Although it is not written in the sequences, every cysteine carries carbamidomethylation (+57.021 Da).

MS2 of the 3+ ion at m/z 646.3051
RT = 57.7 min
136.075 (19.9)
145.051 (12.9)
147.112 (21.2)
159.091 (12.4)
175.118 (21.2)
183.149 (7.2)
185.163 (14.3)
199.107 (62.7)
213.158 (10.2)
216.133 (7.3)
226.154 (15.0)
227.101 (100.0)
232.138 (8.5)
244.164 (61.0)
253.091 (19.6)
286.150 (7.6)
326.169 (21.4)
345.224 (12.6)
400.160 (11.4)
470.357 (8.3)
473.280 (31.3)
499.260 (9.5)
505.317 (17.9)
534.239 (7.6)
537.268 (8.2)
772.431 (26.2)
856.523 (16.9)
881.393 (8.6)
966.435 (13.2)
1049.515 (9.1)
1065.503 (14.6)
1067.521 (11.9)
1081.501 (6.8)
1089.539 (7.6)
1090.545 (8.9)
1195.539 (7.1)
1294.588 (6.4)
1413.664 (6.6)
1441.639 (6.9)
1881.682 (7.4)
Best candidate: [-17.0265]-QFVHDRDWVQFHDPK
Match probability: 0.90
Formula: C90H121N25O24
Precursor error: -4.2 ppm
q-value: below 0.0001
From protein: MazG nucleotide pyrophosphohydrolase (NITMOv2_3338, A0A0K2GFK4)
Protein positions: 13-27
Taxon: Nitrospira moscoviensis
Neutral mass: 1935.893 Da
Peaks accounted for: 244.164 = y2, 147.112 = y1, 226.154 = y2-H2O, 159.091 = W immonium, 881.393 = b7, 534.239 = b8++, 1441.639 = b11, 1413.664 = a11, 1294.588 = b10

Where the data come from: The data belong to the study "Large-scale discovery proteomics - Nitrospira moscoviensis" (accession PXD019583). The origin of the sample is Nitrospira moscoviensis. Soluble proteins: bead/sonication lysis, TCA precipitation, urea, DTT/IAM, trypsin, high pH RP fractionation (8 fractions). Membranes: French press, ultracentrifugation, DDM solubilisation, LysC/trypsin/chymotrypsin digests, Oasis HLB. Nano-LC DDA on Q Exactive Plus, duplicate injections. Sample details: run type: fraction series; strain: M-1; genome: NZ_CP011801.1; material: cells; medium: NOB mineral salts medium with nitrite; setting: membrane bioreactor, steady state; extract: soluble protein fraction, high pH reversed-phase fractionated; fraction: high pH fraction 6. Digestion enzyme: trypsin.